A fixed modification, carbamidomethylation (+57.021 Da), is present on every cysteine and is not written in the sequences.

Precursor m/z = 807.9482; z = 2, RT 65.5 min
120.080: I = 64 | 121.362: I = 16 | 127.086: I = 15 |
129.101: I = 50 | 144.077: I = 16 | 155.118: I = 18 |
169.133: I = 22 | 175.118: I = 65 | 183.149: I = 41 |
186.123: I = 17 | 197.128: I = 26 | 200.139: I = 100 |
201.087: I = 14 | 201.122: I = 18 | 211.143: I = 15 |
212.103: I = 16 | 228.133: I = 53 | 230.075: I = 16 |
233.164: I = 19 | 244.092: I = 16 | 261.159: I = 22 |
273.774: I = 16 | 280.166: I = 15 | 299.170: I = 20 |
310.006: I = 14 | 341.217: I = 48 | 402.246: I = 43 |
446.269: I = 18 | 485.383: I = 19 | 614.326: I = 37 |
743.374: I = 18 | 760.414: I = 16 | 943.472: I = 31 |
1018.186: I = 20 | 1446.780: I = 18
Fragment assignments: y1 +R (175.118), y3 +NL (402.246), y5 +PD (614.326), y6 +E (743.374), y8 +TV (943.472), b2 +NL (228.133), b3 +L (341.217), a2 (200.139), internal TV (201.122), internal DN (230.075), internal LF-CO (233.164), internal LF (261.159), immonium F (120.080)
Plausible peptides:
* NLLFALTVEPDNLR (very high, 99%)
Modifications: none
Matched intensity: 55%
Bonds covered: 7 of 13
Residues the ladder does not order: N1-L2, F4-L6, T7-V8, P10-D11, N12-L13

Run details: Peptides were generated by digestion with trypsin. Ions fragmented via HCD.